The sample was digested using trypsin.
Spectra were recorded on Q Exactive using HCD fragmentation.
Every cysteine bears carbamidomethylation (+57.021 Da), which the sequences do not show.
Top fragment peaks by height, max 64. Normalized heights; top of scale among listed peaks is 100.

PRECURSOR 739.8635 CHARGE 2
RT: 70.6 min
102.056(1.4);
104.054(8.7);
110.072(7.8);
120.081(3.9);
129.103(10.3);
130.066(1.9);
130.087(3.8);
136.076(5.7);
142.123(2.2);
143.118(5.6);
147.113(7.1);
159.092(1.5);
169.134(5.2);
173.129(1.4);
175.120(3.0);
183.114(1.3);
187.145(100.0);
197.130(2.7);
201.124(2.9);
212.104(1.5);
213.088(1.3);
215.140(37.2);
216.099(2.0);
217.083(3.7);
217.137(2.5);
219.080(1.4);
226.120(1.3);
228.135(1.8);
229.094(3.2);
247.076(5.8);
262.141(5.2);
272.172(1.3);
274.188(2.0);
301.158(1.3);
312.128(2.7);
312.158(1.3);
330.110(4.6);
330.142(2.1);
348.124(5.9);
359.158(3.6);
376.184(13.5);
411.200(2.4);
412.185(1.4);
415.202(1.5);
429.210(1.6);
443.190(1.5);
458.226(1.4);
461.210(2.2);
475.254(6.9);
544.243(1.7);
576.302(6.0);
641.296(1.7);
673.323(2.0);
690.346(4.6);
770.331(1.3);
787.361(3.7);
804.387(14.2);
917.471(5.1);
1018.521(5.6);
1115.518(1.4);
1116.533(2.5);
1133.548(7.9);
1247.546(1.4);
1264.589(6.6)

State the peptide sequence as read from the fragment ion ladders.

From precursor m/z 739.8635 and charge 2+, the neutral mass comes to 1477.712 Da.

y series read C-terminus first; origin at water plus a proton (19.018):
y1 147.113: +128.095 = K
y2 262.141: +115.028 = D
y3 376.184: +114.043 = N
y4 475.254: +99.070 = V
y5 576.302: +101.048 = T
y6 690.346: +114.044 = N
y7 804.387: +114.041 = N
y8 917.471: +113.084 = L/I
y9 1018.521: +101.050 = T
y10 1133.548: +115.027 = D
y11 1264.589: +131.041 = M
Remaining mass between the last y ion and MH+: 214.13 = tentatively L/I + T, order unknown

The b series is read from the N-terminus and starts from a proton (1.007):
b2 215.140: +214.133 = tentatively L/I + T, order unknown
b4 461.210: +246.070 = tentatively D + M, order unknown

What the steps support is [214.133]MDTLNNTVNDK; they leave the rest open. Each L may be isoleucine.

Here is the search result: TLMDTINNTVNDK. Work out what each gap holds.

TL accounts for the 214.133 gap (calc. 214.132).
Total: 1477.708 Da calculated, 1477.712 Da from the precursor.

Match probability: 99%
Labelled peaks: 104.054 [immonium M], 129.103 [y1-H2O], 130.087 [y1-NH3], 147.113 [y1], 173.129 [internal-TV-CO], 183.114 [internal-TV-H2O], 187.145 [a2], 197.130 [b2-H2O], 201.124 [internal-TV], 215.140 [b2], 216.099 [internal-NT], 217.083 [internal-DT], 219.080 [internal-MD-CO], 228.135 [internal-IN], 229.094 [internal-NN], 247.076 [internal-MD], 262.141 [y2], 330.142 [internal-NNT], 348.124 [internal-MDT], 359.158 [y3-NH3], 376.184 [y3], 429.210 [internal-NNTV], 458.226 [y4-NH3], 461.210 [b4], 475.254 [y4], 544.243 [b5-H2O], 576.302 [y5], 673.323 [y6-NH3], 690.346 [y6], 787.361 [y7-NH3], 804.387 [y7], 917.471 [y8], 1018.521 [y9], 1133.548 [y10], 1264.589 [y11]